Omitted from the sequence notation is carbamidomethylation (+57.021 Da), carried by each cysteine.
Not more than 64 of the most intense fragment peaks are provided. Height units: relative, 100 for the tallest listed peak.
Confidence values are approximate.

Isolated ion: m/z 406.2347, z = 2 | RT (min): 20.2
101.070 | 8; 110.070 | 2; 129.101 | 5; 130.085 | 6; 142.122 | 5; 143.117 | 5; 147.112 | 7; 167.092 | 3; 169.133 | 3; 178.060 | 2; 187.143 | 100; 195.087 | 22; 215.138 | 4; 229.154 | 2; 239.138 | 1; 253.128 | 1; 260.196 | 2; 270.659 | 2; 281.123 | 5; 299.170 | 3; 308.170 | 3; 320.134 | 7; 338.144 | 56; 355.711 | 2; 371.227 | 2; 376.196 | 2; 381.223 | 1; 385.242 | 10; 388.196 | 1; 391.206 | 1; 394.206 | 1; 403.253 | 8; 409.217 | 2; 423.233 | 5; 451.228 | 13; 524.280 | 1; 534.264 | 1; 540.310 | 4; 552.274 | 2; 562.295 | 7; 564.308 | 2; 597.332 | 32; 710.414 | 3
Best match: TIGHE(me)IK [0.90]
Chemical formula: C36H62N10O11 | Precursor error: -6.3 ppm | Intensity explained: 88% | Cleavages seen: 6 of 6 | Organism: Flavobacterium johnsoniae
Peak assignments: 147.112 = y1; 260.196 = y2; 403.253 = y3; 540.310 = y4; 270.659 = y4^2; 597.332 = y5; 299.170 = y5^2; 710.414 = y6; 355.711 = y6^2; 215.138 = b2; 409.217 = b4; 552.274 = b5; 129.101 = y1-H2O; 130.085 = y1-NH3; 385.242 = y3-H2O; 391.206 = b4-H2O; 534.264 = b5-H2O; 187.143 = a2; 381.223 = a4; 524.280 = a5; 167.092 = internal-GH-CO; 195.087 = internal-GH; 253.128 = internal-HE(me)-CO; 281.123 = internal-HE(me); 308.170 = internal-IGH; 320.134 = internal-GHE(me)-H2O; 338.144 = internal-GHE(me); 376.196 = internal-HE(me)I-H2O; 394.206 = internal-HE(me)I; 451.228 = internal-IGHE(me); 110.070 = H immonium

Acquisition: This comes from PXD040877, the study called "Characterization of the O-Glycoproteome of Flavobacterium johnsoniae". This one is from Flavobacterium johnsoniae UW101. The sample: strain: UW101; material: soluble fraction; extract: SDS-PAGE gel bands, trypsin digest. The peptides come from proteins digested with trypsin. These spectra were measured on Orbitrap Fusion Lumos.